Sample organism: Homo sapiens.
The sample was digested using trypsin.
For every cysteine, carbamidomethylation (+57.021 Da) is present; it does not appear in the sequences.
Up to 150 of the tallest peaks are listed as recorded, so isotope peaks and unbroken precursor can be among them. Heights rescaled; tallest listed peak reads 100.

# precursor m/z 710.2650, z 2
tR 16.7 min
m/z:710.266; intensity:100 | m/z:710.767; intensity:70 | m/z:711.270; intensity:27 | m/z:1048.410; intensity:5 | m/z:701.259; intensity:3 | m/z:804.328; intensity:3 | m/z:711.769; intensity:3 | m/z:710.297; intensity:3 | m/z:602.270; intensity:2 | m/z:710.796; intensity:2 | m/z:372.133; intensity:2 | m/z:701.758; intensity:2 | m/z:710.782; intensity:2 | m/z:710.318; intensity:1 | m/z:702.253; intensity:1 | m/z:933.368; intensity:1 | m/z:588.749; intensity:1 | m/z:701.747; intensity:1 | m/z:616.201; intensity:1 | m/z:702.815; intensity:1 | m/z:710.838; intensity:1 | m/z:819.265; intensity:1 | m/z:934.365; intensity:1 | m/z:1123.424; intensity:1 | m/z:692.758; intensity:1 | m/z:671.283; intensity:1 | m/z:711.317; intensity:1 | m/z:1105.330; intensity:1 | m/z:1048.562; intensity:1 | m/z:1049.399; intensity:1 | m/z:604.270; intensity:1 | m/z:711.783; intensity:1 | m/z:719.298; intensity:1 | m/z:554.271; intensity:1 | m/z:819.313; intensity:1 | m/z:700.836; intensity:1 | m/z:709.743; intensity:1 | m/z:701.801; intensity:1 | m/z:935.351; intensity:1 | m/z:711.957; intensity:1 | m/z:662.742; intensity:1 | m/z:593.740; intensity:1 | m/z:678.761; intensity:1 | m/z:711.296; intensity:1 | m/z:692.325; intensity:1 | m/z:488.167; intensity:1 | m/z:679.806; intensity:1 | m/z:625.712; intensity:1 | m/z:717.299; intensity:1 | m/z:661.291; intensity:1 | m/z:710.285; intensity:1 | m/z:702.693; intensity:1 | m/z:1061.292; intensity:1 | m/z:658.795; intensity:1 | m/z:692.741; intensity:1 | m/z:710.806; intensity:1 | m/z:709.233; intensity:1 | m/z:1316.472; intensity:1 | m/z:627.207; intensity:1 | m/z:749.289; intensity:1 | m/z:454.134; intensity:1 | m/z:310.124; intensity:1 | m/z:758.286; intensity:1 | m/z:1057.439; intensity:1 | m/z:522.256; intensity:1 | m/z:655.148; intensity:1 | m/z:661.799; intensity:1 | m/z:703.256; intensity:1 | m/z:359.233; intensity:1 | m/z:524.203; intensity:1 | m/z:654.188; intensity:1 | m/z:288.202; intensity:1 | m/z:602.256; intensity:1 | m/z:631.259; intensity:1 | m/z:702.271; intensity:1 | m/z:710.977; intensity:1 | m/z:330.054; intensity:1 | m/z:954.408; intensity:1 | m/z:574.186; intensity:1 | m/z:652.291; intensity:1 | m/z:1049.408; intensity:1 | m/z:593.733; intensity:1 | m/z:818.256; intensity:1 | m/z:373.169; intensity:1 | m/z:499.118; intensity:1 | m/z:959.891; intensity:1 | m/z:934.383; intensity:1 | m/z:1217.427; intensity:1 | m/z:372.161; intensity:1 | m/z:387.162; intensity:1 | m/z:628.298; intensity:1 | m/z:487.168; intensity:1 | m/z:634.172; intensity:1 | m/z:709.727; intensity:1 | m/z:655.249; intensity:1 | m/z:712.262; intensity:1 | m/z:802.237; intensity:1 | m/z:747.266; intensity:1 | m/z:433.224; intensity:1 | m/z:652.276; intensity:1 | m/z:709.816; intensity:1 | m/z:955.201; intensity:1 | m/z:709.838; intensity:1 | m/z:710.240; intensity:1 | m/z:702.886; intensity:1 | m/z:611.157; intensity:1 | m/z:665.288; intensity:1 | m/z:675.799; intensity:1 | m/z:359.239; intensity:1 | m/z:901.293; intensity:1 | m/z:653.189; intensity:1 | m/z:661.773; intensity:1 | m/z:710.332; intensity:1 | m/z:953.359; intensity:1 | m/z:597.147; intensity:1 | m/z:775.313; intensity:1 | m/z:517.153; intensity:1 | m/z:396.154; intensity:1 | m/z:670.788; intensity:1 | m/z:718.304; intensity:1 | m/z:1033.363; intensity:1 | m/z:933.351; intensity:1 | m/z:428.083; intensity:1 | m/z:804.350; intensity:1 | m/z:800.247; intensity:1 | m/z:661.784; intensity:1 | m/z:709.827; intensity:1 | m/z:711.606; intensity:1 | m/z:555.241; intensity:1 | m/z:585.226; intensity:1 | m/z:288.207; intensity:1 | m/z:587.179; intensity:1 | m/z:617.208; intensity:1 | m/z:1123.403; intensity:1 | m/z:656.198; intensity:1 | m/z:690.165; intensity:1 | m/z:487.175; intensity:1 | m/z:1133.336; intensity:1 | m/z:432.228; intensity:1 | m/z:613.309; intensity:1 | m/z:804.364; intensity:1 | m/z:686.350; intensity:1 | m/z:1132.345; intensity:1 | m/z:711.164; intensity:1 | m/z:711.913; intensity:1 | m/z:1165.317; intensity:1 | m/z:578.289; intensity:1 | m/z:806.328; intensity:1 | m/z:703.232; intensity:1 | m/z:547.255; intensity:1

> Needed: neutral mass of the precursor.
With 1.00728 as the proton mass, (m/z − 1.00728) × 2 = 1418.515 Da.

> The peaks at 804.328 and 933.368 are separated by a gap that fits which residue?
The residue matching the gap of 129.040 is glutamate (E), residue mass 129.043.

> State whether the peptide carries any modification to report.
Yes. Present: phosphorylation on Y1 and phosphorylation on Y7.

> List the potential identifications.
1. Y(+79.97)KDESDY(+79.97)ALR 0.99

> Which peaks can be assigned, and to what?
{"710.27": "precursor^2+", "1048.41": "y(8)", "701.26": "precursor-H2O^2+", "804.33": "y(6)", "602.27": "y(4)", "372.13": "b(2)", "701.76": "precursor-H2O^2+ isotope", "702.25": "precursor-NH3^2+ isotope", "933.37": "y(7)", "588.75": "y(9)^2+", "701.75": "precursor-NH3^2+", "616.20": "b(4)", "934.37": "y(7) isotope", "717.30": "y(5)", "1061.29": "b(7)", "288.20": "y(2)", "1049.41": "y(8) isotope", "818.26": "b(6)", "373.17": "int(KDE)", "487.17": "b(3)", "359.24": "y(3)", "718.30": "y(5) isotope", "800.25": "b(6)-H2O", "617.21": "b(4) isotope", "1132.35": "b(8)", "703.23": "b(5)"}

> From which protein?
Protein SPT2 homolog (SPTY2D1, Q68D10), residues 630 to 639.

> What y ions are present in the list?
y2, y3, y4, y5, y6, y7, y8 and y9.